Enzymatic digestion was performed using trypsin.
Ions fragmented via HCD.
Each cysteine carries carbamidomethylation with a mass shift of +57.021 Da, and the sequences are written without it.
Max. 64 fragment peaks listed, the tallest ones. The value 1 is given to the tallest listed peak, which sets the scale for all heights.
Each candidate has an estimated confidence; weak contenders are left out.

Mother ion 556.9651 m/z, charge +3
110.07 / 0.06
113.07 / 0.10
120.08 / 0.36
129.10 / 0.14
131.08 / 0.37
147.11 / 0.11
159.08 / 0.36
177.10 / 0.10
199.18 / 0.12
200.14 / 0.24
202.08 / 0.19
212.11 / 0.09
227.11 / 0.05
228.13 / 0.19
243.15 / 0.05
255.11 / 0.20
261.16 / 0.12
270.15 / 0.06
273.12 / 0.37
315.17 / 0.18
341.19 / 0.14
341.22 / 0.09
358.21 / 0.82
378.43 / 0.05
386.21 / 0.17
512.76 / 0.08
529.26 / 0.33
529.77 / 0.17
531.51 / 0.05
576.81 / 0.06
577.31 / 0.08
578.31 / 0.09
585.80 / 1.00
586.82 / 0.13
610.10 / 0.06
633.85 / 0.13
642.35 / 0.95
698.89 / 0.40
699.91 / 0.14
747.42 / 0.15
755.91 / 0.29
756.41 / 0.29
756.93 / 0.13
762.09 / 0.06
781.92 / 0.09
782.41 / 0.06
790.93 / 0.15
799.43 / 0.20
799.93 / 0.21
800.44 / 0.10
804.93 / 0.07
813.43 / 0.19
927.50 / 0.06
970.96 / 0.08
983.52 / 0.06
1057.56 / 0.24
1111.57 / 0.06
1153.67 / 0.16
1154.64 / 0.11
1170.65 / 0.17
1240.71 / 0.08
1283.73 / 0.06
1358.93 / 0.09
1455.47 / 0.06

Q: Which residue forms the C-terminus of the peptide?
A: The residue is lysine (K).

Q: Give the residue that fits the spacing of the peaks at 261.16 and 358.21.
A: The two peaks differ by 97.05; this matches proline (P), residue mass 97.05.

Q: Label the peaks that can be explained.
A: 147.11 = y1 +K | 261.16 = y2 +N | 131.08 = y2^2 | 358.21 = y3 +P | 529.26 = y9^2 | 585.80 = y10^2 +L | 642.35 = y11^2 +L | 698.89 = y12^2 +L | 755.91 = y13^2 +N | 799.43 = y14^2 +S | 159.08 = b2 +AS | 273.12 = b3 +N | 386.21 = b4 +L | 129.10 = y1-H2O | 243.15 = y2-H2O | 341.19 = y3-NH3 | 255.11 = b3-H2O | 200.14 = int NL-CO | 202.08 = int SN | 212.11 = int PN | 228.13 = int NL | 315.17 = int SNL | 110.07 = imm(H) | 120.08 = imm(F) | 756.41 = y13^2 M+1 | 799.93 = y14^2 M+1

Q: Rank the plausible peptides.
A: ASNLLLGFDRSHPNK, probability 99%

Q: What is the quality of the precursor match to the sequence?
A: The m/z calculates to 556.9654, so the error is -0.5 ppm.

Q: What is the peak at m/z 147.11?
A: The peak at m/z 147.11 is y1: the last residue (K), charge 1+.

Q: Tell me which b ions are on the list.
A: b2, b3 and b4.